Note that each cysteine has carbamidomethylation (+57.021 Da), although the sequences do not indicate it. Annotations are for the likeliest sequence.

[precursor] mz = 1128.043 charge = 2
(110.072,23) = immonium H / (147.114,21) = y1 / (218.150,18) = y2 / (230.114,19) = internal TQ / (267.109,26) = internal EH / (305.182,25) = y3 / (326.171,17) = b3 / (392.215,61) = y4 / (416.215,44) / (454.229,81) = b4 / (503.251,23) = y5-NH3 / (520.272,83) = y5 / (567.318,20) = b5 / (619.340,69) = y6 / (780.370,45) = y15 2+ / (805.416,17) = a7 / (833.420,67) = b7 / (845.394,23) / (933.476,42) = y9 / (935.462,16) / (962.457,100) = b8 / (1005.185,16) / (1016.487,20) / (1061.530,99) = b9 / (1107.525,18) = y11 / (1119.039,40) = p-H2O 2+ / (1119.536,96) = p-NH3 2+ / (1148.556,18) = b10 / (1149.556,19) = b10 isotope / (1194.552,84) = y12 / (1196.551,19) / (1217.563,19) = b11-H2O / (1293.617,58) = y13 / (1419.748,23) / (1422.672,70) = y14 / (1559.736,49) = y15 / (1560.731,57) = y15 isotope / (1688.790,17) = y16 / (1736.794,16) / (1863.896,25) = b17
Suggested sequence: (pyro)-QITQIEHEVSSSGQEVQSSAK
Estimated confidence: 0.99
Runners-up: n/a
PTMs: cyclisation to pyroglutamate on the N-terminus
Elemental formula: C93H151N27O38
Calculated monoisotopic mass: 2254.0713 Da
Species: Homo sapiens
Neutral mass: 2254.071 Da

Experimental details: Organism of origin: Homo sapiens. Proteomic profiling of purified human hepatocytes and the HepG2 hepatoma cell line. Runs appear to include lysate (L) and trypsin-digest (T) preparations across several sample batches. Sample details: method: Q Exactive, LC-MS/MS. Fragmentation used: HCD.